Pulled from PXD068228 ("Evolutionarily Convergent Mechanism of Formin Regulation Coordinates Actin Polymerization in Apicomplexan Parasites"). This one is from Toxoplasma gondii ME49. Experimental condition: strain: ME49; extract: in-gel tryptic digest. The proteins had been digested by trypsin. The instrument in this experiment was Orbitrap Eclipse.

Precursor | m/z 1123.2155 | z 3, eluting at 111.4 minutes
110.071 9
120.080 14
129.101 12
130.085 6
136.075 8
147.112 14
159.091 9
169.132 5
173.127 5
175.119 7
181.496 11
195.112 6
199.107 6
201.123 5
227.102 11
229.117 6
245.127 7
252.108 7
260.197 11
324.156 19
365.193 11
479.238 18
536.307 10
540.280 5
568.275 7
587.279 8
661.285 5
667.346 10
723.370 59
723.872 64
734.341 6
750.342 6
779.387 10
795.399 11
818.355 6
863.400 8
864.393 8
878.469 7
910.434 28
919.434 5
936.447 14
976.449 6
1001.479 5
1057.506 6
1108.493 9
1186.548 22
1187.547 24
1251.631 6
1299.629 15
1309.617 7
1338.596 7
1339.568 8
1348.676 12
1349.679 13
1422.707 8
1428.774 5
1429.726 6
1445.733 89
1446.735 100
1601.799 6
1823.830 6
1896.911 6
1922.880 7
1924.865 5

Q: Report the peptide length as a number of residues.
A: 30 residues long.

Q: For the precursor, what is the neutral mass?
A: It is 3366.625 Da, since (m/z − 1.00728) × 3 gives that value.

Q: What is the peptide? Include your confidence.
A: NLHNPSSWGDTELDSLGVPPEPFVQDFEIK
Reliability: 0.90
Alternative assignments: none in contention

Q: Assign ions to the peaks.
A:
* 110.071 = imm. H
* 120.080 = imm. F
* 129.101 = y_1-H2O
* 130.085 = y_1-NH3
* 147.112 = y_1
* 159.091 = imm. W
* 173.127 = internal-SL-CO
* 195.112 = internal-PP
* 199.107 = internal-PE-CO
* 201.123 = internal-SL
* 227.102 = internal-PE
* 229.117 = internal-LD
* 245.127 = internal-PF
* 252.108 = internal-HN
* 260.197 = y_2
* 324.156 = internal-PPE
* 365.193 = b_3
* 479.238 = b_4
* 536.307 = y_4
* 568.275 = internal-PPEPF
* 587.279 = internal-PFVQD
* 661.285 = b_12-NH3²⁺
* 667.346 = internal-PPEPFV
* 723.370 = y_12²⁺
* 723.872 = y_12²⁺ M+1
* 750.342 = b_7
* 779.387 = y_6
* 818.355 = b_15-H2O²⁺
* 878.469 = y_7
* 936.447 = b_8
* 1001.479 = b_19-H2O²⁺
* 1108.493 = b_10
* 1251.631 = y_10
* 1309.617 = y_23²⁺
* 1338.596 = b_12
* 1348.676 = y_11
* 1349.679 = y_11 M+1
* 1445.733 = y_12
* 1446.735 = y_12 M+1
* 1601.799 = y_14
* 1823.830 = b_17
* 1922.880 = b_18

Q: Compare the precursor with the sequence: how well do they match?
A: Theoretical m/z 1123.2088; mass error +6.0 ppm.

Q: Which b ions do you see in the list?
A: b3, b4, b7, b8, b10, b12, b17 and b18.

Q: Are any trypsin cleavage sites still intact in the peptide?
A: The peptide contains none.

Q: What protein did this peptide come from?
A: Rhoptry neck protein 2 (RON2, B6KV60), residues 1435 to 1464.